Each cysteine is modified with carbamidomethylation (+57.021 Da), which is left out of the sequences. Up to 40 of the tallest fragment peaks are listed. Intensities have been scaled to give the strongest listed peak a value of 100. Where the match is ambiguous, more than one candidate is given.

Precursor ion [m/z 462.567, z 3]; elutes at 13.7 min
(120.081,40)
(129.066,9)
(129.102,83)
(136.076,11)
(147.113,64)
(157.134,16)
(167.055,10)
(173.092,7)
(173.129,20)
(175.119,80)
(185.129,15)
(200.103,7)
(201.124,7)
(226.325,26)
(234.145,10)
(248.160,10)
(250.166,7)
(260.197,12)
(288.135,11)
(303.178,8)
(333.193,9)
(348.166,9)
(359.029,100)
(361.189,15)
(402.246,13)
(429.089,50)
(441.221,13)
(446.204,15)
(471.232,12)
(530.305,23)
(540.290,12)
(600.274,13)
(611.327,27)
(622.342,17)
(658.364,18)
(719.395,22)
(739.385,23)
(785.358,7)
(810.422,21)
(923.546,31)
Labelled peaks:
- y1+, 175.12
- y2+, 303.18
- y3+, 402.25
- y4+, 530.31
- y6+, 658.36
- b4+, 471.23
- b5+, 600.27
- b7+, 785.36
What it could be:
  GRQEEQGAQVQR (99%)
Mods: none
Formula: C54H92N22O21
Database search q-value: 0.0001
Taxon: Rattus norvegicus
Precursor neutral mass: 1384.679 Da
Residues the ladder does not order: G1-E4
Likely also present: LAQAVHER (2+), giving b2+ 185.13, y3+ 441.22, y4+ 540.29, y5+ 611.33, y6+ 739.39, y7+ 810.42

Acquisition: Organism(s): Rattus norvegicus. Sample details: strain: Brown Norway; material: visual cortex. Digestion protease: trypsin. MS used: Orbitrap Exploris 480.